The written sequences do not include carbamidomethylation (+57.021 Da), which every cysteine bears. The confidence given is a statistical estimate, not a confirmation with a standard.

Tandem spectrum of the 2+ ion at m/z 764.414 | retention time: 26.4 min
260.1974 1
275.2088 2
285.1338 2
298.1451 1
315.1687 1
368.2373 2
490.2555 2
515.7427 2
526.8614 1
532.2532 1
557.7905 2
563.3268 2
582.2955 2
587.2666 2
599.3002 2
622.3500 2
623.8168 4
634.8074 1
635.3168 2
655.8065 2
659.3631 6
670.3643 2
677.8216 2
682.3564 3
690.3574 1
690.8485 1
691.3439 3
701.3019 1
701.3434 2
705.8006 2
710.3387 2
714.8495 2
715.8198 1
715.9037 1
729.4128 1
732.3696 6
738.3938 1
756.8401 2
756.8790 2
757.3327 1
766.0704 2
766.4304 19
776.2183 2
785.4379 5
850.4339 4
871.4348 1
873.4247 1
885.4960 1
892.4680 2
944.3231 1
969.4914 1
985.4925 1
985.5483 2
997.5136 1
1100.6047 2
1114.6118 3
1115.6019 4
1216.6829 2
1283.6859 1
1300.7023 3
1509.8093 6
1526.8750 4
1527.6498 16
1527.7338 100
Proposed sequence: VQSVETVGSLHIMK
Certainty: strong, 90%
Modifications: none
Elemental formula: C66H114N18O21S
Share of listed intensity explained: 9%
Source protein: Fibrinogen alpha chain (A0A8K9UN39)
Observed mass: 1526.813 Da
Residues whose order the peaks leave open: V1-Q2, T6-V7, G8-K14
Fragment annotation: {"298.15": "b(3)-NH3", "315.17": "b(3)", "557.79": "y(10)^2", "682.36": "b(13)-H2O^2", "785.44": "y(7)", "985.55": "y(9)", "1114.61": "y(10)", "1283.69": "y(12)-NH3", "1300.70": "y(12)"}

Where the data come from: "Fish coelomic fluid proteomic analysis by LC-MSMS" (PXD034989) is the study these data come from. Experimental condition: organism: Oncorhynchus mykiss. The protease here was trypsin. The experiment used timsTOF Pro as its mass spectrometer.